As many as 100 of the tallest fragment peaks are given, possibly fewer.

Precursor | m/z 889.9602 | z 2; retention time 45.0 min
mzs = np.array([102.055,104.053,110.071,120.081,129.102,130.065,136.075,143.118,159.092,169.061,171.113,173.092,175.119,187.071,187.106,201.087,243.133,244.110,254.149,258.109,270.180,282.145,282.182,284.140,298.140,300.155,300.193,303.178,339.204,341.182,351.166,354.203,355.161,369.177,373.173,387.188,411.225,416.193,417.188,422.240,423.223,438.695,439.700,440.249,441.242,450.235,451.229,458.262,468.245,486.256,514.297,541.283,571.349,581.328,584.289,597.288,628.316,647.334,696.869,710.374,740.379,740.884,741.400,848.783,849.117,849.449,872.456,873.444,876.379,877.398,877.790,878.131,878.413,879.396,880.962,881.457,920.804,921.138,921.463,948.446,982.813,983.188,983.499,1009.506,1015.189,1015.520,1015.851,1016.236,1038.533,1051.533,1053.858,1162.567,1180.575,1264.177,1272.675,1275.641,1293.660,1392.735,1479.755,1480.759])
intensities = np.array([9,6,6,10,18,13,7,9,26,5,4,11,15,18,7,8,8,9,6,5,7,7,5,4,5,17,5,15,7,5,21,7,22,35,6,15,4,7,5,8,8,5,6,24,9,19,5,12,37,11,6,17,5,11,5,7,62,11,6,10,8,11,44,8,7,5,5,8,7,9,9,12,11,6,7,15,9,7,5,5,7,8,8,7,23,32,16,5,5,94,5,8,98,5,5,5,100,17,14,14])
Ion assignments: 102.06 a1, 110.07 immonium H, 120.08 immonium F, 136.08 immonium Y, 143.12 internal GL-CO, 169.06 b2-H2O, 171.11 internal GL, 175.12 y1, 187.07 b2, 187.11 internal SV, 243.13 internal LE, 282.15 b3-H2O, 282.18 internal LSV-H2O, 300.16 b3, 300.19 internal LSV, 303.18 y3, 369.18 b4-H2O, 387.19 b4, 458.26 a5, 468.25 b5-H2O, 486.26 b5, 541.28 y5, 581.33 b6-H2O, 628.32 y6, 647.33 y11^2, 696.87 y12^2, 710.37 b7-H2O, 740.38 y13^2, 740.88 y13^2+i, 741.40 y7, 1051.53 y9, 1162.57 y10-H2O, 1180.58 y10, 1275.64 y11-H2O, 1293.66 y11, 1392.74 y12, 1479.76 y13, 1480.76 y13+i
Call: EGLSVLEYFISTHGAR, 99%
Modified residues: none
Chemical formula: C80H123N21O25
Calculated mass: 1777.8999 Da
Error: +3.3 ppm
Cleavages seen: 11 of 15
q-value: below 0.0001
From protein: DNA-directed RNA polymerase subunit beta' (rpoC, B2UQY1)
Stretches of unproven order: E1-G2, Y8-F9, T12-H13, G14-A15

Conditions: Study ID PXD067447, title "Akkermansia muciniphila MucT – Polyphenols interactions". Origin (species): Akkermansia muciniphila ATCC BAA-835. Experimental condition: strain: MucT (ATCC BAA-835); material: cells; medium: basal medium; treatment: vehicle control; time: 12 h. Cleaved with trypsin. The fragmentation method was HCD, and the measurements were made on Orbitrap Exploris 480.